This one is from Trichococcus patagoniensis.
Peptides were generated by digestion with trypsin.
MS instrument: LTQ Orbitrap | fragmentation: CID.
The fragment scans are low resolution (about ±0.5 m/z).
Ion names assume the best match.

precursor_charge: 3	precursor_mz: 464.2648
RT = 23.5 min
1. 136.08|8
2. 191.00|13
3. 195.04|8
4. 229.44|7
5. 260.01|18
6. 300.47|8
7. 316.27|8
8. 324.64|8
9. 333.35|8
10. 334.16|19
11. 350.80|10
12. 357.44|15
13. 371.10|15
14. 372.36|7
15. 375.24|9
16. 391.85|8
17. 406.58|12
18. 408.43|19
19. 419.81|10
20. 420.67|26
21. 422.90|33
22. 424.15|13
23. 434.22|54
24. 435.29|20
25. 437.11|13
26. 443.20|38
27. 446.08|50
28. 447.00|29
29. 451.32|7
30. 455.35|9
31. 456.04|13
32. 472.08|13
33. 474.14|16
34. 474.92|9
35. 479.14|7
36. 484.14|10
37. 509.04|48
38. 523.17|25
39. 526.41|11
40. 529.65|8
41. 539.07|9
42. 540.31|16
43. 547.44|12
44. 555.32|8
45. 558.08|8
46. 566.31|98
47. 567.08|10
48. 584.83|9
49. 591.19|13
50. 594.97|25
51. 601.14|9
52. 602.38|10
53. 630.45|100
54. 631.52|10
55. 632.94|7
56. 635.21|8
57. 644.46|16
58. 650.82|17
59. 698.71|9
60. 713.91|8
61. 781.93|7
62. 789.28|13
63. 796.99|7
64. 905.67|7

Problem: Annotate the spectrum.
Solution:
- b2, 260.01
- b3, 375.24
- y11³⁺, 420.67
- b7²⁺, 422.90
- y4, 434.22
- y4 iso1, 435.29
- b4, 474.14
- b8²⁺, 479.14
- y9²⁺, 509.04
- b9²⁺, 529.65
- y5, 547.44
- y10²⁺, 566.31
- b5, 602.38
- y11²⁺, 630.45
- y7, 789.28

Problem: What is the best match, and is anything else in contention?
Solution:
* MKDVKEIITSAR (high, 99%)

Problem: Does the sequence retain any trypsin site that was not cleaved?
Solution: Missed cleavage count: 2; located after K2 and K5.

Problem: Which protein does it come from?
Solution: acetyl-CoA carboxytransferase (C8U37_10969, A0A2T5IKF8), residues 1 to 12.